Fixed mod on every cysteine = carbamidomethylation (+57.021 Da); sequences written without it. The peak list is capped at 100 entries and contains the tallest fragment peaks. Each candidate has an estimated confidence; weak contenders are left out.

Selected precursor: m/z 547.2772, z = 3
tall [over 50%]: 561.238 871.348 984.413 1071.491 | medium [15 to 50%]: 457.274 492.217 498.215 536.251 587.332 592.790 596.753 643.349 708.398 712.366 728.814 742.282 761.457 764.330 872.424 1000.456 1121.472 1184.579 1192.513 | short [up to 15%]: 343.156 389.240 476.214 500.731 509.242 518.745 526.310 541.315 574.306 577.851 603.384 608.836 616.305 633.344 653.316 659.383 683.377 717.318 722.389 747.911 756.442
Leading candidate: VQDLLAQCGEHLEK [90%]
Mods: only the fixed ones
Molecular formula: C69H114N20O24S
Mass error: +3.8 ppm
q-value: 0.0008
Protein match: 26S proteasome non-ATPase regulatory subunit 2 homolog A (RPN1A, Q9SIV2)
Assigned peaks:
y(9): 1071.49
y(6): 712.37
y(8)-NH3++: 492.22
y(10): 1184.58
y(8): 1000.46
y(9)++: 536.25
y(10)++: 592.79
y(8)++: 500.73
y(3): 389.24

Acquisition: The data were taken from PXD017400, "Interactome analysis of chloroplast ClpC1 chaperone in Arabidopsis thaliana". Organism: Arabidopsis thaliana. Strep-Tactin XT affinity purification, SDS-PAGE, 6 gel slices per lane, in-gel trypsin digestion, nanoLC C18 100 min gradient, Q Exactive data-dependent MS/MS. Peptides were produced with trypsin as the protease. Data acquired on Q Exactive.